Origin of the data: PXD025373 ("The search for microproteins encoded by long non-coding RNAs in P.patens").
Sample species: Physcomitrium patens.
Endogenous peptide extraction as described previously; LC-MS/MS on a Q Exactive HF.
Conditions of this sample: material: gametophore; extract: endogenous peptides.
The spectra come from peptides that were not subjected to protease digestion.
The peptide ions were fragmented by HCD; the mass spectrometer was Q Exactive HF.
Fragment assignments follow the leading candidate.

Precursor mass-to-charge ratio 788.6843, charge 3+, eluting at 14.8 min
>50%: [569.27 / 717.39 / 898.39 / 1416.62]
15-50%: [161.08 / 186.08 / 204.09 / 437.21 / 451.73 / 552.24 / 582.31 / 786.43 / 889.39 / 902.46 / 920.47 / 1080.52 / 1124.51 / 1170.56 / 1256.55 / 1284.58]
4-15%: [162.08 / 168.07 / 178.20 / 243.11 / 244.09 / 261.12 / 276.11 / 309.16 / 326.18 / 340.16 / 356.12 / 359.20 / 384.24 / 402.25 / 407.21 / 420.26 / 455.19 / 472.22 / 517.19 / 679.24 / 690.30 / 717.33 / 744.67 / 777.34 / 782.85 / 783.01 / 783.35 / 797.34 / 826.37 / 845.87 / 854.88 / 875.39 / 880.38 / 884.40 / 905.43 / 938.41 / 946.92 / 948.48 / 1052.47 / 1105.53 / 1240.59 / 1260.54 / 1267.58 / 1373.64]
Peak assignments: b14-NH3 at 1416.62, y5 at 569.27, b18++ at 898.39, b18-H2O++ at 889.39, y5-NH3 at 552.24, internal PPNQ at 437.21, b15++ M+1 at 783.35, internal PPN at 309.16, b21++ at 1052.47, y4 at 472.22, b15++ at 782.85, b17++ at 854.88, y2-H2O at 243.11, y2 at 261.12, b14++ at 717.33, b19++ at 946.92, y4-NH3 at 455.19, b16++ at 826.37, y2-NH3 at 244.09, b19-NH3++ at 938.41, precursor-NH3+++ at 783.01, b17-H2O++ at 845.87, internal PNQ at 340.16, b6 at 690.30
Top candidate: TTKEDDAVSRGSGEMSGSPPNQN
Certainty: 90%
Modified residues: none
Molecular formula: C92H150N30O41S
Precursor error: +0.6 ppm
Matched intensity: 44%
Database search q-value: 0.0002
Protein match: Rubredoxin-like domain-containing protein (LOC112279162, A9RGA3)
Residues: 155-177
Organism: Physcomitrium patens
Neutral mass: 2363.031 Da
Residues whose order the peaks leave open: T1-D6, A7-E14, P20-N21, Q22-N23